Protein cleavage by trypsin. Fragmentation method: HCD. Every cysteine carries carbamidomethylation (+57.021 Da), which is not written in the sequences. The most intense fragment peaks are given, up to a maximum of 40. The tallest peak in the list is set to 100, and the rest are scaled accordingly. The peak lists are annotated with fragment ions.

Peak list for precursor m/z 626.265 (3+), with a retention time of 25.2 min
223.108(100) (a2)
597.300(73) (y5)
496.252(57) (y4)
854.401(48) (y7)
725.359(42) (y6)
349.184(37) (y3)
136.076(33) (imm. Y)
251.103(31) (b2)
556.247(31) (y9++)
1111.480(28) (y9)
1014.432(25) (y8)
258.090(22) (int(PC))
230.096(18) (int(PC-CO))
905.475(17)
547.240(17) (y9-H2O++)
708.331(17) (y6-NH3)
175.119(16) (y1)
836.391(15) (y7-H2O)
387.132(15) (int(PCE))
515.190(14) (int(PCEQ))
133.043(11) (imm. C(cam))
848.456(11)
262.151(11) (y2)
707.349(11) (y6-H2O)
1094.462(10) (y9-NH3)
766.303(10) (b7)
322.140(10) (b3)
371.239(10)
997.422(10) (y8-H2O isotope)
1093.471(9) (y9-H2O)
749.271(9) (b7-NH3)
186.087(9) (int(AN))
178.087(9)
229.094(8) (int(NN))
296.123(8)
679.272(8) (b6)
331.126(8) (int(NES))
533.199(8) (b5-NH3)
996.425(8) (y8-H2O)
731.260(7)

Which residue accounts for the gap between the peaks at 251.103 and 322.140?
Spacing 71.037 -> alanine (A), residue mass 71.037.

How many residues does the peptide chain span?
Length: 16 residues.

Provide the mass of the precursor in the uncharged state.
Result 1875.773 Da; calc: (m/z − 1.00728) × 3.

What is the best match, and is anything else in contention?
  SYANNESPCEQTFSSR, near certain

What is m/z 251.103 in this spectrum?
The identity of the m/z 251.103 peak is b2: the first 2 residues (SY), charge 1+.